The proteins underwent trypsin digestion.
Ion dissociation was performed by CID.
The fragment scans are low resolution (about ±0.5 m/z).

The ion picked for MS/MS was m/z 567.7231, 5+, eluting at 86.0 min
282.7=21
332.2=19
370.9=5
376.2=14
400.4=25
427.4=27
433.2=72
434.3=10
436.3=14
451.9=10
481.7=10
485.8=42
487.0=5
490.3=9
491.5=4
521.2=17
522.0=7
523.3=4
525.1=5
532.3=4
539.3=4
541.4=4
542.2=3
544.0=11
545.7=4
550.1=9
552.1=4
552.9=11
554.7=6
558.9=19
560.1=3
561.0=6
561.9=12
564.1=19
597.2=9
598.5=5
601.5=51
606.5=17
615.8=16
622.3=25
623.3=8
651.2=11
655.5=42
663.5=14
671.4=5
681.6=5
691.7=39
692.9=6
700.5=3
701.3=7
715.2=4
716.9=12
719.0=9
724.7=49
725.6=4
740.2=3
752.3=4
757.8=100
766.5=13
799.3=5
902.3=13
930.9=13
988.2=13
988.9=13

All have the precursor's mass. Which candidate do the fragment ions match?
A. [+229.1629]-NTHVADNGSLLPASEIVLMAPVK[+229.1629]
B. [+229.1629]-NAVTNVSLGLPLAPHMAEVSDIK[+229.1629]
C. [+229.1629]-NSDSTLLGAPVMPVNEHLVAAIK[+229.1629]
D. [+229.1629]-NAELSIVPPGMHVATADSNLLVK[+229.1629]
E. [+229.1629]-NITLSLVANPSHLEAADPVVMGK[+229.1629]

Answer: E

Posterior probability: 0.99
Fragment annotation: 376.2 [y1], 433.2 [y2], 282.7 [y3(2+)], 663.5 [y4], 332.2 [y4(2+)], 558.9 [y9(2+)], 655.5 [y17(3+)], 671.4 [b4], 485.8 [b7(2+)], 930.9 [b16(2+)], 988.9 [b17(2+)], 434.3 [y2 M+1]